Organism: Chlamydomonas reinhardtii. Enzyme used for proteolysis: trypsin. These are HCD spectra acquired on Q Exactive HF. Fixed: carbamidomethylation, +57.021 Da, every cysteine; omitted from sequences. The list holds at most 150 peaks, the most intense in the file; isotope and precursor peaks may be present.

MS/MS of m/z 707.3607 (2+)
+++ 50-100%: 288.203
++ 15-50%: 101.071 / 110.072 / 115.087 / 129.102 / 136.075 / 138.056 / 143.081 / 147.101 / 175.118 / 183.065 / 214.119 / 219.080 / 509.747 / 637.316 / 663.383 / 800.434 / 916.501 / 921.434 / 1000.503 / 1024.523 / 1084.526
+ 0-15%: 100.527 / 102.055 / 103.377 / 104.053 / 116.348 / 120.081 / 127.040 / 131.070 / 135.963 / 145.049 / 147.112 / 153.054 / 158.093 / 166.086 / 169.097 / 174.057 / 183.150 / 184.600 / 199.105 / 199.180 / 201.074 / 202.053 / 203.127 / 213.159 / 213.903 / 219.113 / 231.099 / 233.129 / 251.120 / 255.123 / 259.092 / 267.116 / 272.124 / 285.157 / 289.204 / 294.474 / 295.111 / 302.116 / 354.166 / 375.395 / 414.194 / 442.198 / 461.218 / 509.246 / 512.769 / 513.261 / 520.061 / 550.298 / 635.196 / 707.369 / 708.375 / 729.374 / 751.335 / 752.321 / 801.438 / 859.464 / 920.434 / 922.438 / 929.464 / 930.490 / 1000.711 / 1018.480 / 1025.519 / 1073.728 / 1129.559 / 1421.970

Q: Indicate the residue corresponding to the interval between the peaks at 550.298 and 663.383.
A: For a gap of 113.085, the match is leucine or isoleucine (L/I), with residue mass 113.084.

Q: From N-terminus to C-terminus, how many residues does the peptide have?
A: 13 residues in total.

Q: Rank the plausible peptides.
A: AAAAEAEHLFDLR
Estimated confidence: high

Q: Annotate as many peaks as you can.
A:
288.203: y2
214.119: b3
143.081: b2
800.434: y6
175.118: y1
663.383: y5
110.072: imm(H)
115.087: a2
1129.559: y9
120.081: imm(F)
550.298: y4
801.438: y6 M+1
272.124: int. AAE
285.157: b4
751.335: b8
414.194: b5
289.204: y2 M+1
102.055: imm(E)
158.093: y1-NH3

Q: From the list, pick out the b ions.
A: b2, b3, b4, b5 and b8.

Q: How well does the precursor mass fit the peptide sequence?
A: The calculated value is m/z 707.3597, and the resulting error is +1.4 ppm.

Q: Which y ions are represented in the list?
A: y1, y2, y4, y5, y6 and y9.